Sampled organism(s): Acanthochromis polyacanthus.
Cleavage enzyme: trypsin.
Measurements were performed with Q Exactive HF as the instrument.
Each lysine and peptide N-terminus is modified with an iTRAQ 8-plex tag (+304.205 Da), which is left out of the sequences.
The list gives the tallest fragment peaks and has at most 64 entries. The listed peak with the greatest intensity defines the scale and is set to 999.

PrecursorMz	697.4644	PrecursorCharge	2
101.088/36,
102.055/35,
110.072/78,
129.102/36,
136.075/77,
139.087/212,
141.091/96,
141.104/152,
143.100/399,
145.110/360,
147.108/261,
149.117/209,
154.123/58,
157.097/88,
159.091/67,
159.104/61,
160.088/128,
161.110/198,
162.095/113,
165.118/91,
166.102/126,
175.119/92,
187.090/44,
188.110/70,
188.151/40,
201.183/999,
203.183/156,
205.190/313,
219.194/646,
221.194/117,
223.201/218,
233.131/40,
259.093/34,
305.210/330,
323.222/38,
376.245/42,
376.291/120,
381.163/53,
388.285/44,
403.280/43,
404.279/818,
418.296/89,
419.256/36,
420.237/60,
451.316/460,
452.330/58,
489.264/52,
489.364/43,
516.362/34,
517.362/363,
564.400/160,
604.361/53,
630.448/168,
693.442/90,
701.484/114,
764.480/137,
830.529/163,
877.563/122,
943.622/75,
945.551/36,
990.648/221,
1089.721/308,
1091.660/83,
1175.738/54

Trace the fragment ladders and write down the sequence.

Given a precursor m/z of 697.4644 and a charge of 2+, the neutral mass equals 1392.914 Da.

Stepping through the y ions from the C-terminus, beginning from water plus a proton (19.018):
y1 451.316: +432.298 = K(+304.21)
y2 564.400: +113.084 = L/I
y3 693.442: +129.042 = E
y4 764.480: +71.038 = A
y5 877.563: +113.083 = L/I
y6 990.648: +113.085 = L/I
How far from the last y ion to MH+? 403.27 = V with the terminal +304.21

The b series is read from the N-terminus and starts from a proton (1.007):
b1 404.279: +403.272 = V with the terminal +304.21
b2 517.362: +113.083 = L/I
b3 630.448: +113.086 = L/I
b4 701.484: +71.036 = A
b5 830.529: +129.045 = E
MH+ - H2O - last b ion: 545.38 = a gap (could be K(+304.21) + L/I, in either order)

Match: VLLAELK, calculated mass 1392.917 Da. Note that the steps do not separate L from I.

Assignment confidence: 0.99
Peak identities:
- E immonium, 102.055
- cleaved tag, 305.210
- b1, 404.279
- y1, 451.316
- a2, 489.364
- b2, 517.362
- y2, 564.400
- b3, 630.448
- y3, 693.442
- b4, 701.484
- y4, 764.480
- b5, 830.529
- y5, 877.563
- y6, 990.648